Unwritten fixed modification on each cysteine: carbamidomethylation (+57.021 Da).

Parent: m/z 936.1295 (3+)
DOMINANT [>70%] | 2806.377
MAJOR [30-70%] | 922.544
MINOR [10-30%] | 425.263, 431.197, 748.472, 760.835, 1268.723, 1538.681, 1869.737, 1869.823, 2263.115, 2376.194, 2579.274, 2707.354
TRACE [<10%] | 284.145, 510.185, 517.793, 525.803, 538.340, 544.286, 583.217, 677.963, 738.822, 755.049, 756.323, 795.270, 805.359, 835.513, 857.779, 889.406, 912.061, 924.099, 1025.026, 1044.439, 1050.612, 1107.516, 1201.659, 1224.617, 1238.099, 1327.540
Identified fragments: 425.263 y3 +HLR, 538.340 y4 +I, 748.472 y6 +PL, 835.513 y7 +S, 922.544 y8 +S, 1050.612 y9 +Q, 525.803 y9++, 1268.723 y11 +AF, 2263.115 y19, 2376.194 y20 +L, 2707.354 y23 +EMA, 431.197 b4, 544.286 b5 +L, 1538.681 b13, 805.359 b14++ +A, 889.406 b8-H2O, 760.835 b13-H2O++, 2806.377 precursor
Sequences that fit:
- VEMALFTDHTYTEAFQSSPLIHLR, probability 0.90
Cleavages seen: 11 of 23 | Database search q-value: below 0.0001

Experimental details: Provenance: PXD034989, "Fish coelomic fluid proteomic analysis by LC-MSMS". Digestion enzyme: trypsin. Mass spectrometer: timsTOF Pro.